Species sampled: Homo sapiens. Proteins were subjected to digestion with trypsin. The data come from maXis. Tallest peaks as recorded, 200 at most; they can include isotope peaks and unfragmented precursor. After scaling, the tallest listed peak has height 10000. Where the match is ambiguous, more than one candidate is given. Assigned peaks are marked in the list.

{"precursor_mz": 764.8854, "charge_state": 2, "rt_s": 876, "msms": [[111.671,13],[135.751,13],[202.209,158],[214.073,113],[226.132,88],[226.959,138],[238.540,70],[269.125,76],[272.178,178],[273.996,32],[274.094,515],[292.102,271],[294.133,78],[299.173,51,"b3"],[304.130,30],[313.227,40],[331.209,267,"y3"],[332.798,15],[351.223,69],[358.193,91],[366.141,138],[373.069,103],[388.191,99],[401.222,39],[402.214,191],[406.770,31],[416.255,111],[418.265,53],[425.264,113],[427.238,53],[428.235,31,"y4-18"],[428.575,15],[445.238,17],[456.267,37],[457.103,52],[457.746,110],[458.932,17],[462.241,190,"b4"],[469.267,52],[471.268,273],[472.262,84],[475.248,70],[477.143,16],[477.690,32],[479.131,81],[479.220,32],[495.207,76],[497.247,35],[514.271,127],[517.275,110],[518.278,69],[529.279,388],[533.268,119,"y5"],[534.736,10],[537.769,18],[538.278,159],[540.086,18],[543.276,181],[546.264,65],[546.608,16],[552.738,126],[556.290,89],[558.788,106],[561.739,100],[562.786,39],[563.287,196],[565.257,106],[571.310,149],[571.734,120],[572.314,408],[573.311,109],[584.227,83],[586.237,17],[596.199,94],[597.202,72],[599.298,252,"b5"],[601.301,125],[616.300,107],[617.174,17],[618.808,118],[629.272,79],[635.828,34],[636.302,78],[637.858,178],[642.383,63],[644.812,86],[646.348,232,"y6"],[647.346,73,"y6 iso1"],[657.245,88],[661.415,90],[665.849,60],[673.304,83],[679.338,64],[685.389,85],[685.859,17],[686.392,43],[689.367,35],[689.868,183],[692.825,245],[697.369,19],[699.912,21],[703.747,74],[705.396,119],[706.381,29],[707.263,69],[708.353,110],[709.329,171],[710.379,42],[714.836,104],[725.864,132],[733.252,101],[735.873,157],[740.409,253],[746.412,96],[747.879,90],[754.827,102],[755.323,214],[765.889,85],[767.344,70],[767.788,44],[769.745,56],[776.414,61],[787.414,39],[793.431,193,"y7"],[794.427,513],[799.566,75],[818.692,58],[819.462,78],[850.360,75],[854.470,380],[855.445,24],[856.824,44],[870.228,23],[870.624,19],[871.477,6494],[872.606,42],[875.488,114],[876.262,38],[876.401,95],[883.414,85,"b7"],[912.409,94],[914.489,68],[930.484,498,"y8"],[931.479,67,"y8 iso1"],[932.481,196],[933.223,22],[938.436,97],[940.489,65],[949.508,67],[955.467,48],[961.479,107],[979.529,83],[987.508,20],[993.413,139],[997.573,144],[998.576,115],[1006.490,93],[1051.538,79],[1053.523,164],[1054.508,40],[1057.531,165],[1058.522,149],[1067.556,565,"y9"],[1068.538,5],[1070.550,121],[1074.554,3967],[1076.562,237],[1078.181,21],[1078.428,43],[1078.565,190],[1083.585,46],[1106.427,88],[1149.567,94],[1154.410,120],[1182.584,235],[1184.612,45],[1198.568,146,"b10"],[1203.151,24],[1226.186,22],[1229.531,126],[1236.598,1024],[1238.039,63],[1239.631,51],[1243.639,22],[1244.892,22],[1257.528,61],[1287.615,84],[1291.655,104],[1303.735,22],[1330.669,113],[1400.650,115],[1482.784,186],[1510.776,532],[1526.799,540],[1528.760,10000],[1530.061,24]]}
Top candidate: [+57.0215]-AAVYHHFISDGVR (very low)